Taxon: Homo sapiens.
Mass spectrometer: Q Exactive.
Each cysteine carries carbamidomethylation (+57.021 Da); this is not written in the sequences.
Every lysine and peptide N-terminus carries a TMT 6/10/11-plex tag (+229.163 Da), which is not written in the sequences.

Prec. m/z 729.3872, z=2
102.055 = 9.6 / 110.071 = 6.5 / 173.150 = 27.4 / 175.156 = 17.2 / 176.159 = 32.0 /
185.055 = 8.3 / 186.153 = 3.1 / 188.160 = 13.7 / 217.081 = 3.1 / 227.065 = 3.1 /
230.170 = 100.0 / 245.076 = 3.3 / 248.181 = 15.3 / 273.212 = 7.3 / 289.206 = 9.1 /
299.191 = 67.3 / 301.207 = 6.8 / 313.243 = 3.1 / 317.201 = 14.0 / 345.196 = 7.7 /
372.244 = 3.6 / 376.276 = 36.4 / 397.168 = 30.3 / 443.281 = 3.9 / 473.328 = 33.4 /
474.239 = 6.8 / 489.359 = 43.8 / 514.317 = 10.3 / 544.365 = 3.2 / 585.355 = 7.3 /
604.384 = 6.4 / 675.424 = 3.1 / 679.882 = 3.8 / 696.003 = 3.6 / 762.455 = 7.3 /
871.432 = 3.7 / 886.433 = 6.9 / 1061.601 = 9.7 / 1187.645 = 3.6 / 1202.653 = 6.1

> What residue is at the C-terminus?
Lysine (K)

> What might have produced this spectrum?
S(+79.97)PTTSADLK 0.99

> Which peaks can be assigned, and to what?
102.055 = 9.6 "unassigned" / 110.071 = 6.5 "unassigned" / 173.150 = 27.4 "unassigned" / 175.156 = 17.2 "unassigned" / 176.159 = 32.0 "unassigned" /
185.055 = 8.3 "unassigned" / 186.153 = 3.1 "unassigned" / 188.160 = 13.7 "unassigned" / 217.081 = 3.1 "unassigned" / 227.065 = 3.1 "unassigned" /
230.170 = 100.0 "tag ion" / 245.076 = 3.3 "unassigned" / 248.181 = 15.3 "unassigned" / 273.212 = 7.3 "unassigned" / 289.206 = 9.1 "unassigned" /
299.191 = 67.3 "unassigned" / 301.207 = 6.8 "unassigned" / 313.243 = 3.1 "unassigned" / 317.201 = 14.0 "unassigned" / 345.196 = 7.7 "unassigned" /
372.244 = 3.6 "unassigned" / 376.276 = 36.4 "y1+" / 397.168 = 30.3 "b1+" / 443.281 = 3.9 "unassigned" / 473.328 = 33.4 "unassigned" /
474.239 = 6.8 "unassigned" / 489.359 = 43.8 "y2+" / 514.317 = 10.3 "unassigned" / 544.365 = 3.2 "unassigned" / 585.355 = 7.3 "unassigned" /
604.384 = 6.4 "y3+" / 675.424 = 3.1 "y4+" / 679.882 = 3.8 "unassigned" / 696.003 = 3.6 "unassigned" / 762.455 = 7.3 "y5+" /
871.432 = 3.7 "b7-H3PO4+" / 886.433 = 6.9 "unassigned" / 1061.601 = 9.7 "y8+" / 1187.645 = 3.6 "unassigned" / 1202.653 = 6.1 "unassigned"

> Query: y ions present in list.
y1, y2, y3, y4, y5 and y8.